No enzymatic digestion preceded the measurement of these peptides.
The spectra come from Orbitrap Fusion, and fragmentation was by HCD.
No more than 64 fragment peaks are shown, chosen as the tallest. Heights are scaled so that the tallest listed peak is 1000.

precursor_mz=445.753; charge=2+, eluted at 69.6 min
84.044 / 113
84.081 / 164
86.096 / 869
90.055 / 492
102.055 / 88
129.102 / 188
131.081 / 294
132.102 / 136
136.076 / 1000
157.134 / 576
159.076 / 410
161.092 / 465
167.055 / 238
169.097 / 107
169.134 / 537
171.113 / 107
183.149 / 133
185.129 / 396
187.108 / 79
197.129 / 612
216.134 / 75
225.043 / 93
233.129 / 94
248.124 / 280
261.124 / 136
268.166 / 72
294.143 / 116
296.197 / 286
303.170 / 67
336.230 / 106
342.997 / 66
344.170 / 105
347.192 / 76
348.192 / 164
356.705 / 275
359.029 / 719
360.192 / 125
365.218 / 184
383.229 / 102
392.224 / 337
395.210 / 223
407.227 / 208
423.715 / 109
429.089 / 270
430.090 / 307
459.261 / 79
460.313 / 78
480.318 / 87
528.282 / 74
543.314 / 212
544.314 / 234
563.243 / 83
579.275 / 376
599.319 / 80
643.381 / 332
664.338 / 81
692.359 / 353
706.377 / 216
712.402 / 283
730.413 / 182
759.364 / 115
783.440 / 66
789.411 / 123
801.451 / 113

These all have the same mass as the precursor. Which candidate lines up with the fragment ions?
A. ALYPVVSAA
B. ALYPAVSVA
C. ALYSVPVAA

It's A: ALYPVVSAA. b and y ions matched in the spectrum: 12 for A, 6 for B and 8 for C.

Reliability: very high, 99%
Explained peaks:
  86.096 L/I immonium
  90.055 y(1)
  131.081 internal SA-CO
  136.076 Y immonium
  157.134 a(2)
  159.076 internal SA
  161.092 y(2)
  169.097 internal VS-H2O
  169.134 internal PV-CO
  185.129 b(2)
  187.108 internal VS
  197.129 internal PV
  233.129 internal YP-CO
  248.124 y(3)
  261.124 internal YP
  296.197 internal PVV
  347.192 y(4)
  348.192 b(3)
  360.192 internal YPV
  383.229 internal PVVS
  459.261 internal YPVV
  543.314 y(6)
  544.314 b(5)
  643.381 b(6)
  706.377 y(7)
  712.402 b(7)-H2O
  730.413 b(7)
  783.440 b(8)-H2O
  801.451 b(8)